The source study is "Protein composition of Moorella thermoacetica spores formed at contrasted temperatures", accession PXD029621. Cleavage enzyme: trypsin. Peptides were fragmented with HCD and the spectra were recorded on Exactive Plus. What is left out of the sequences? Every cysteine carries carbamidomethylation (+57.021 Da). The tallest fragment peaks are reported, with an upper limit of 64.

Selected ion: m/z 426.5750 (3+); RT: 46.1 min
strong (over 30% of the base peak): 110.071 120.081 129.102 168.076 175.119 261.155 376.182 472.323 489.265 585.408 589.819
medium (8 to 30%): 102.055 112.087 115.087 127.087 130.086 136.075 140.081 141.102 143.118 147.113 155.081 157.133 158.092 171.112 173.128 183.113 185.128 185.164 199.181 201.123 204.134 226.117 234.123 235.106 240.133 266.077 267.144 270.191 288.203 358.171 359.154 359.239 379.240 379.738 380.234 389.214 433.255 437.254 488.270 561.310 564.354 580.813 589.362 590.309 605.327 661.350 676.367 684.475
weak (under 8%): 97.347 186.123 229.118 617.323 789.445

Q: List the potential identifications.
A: ALKEFSLIN(+0.98)GGK - 99%

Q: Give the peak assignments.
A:
102.055: imm(E)
120.081: imm(F)
129.102: y1-H2O
130.086: y1-NH3
147.113: y1
157.133: a2
185.128: b2
186.123: y2-H2O
204.134: y2
261.155: y3
358.171: y4-H2O
359.154: y4-NH3
376.182: y4
489.265: y5
676.367: b6
789.445: b7

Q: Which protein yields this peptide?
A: Uncharacterized protein (Moth_0873, Q2RK49), residues 315 to 326 (other genes whose proteins hold it: 1).

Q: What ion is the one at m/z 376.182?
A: That's y4 at m/z 376.182, in other words the last 4 residues (NGGK), charge 1+.

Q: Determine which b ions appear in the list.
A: b2, b6 and b7.